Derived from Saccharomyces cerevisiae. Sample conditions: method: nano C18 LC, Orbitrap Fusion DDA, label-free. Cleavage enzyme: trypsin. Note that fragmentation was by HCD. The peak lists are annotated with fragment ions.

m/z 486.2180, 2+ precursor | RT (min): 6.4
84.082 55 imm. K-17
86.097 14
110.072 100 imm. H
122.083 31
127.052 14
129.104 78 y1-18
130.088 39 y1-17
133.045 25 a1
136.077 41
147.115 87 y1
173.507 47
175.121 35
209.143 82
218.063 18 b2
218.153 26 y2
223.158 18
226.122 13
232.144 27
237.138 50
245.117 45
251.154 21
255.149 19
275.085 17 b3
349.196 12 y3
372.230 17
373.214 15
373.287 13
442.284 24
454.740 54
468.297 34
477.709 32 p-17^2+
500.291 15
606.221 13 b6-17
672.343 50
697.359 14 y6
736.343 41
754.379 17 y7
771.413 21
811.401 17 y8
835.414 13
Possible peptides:
1. C(cam)GGPNHMAK - 0.99
Calculated mass: 970.4113 Da | Precursor error: +10.4 ppm | Bond coverage: 6 of 8 | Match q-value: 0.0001 | From protein: Zinc finger protein GIS2 (GIS2, P53849) | Protein positions: 97-105 | Order not fixed by the main ion series: P4-H6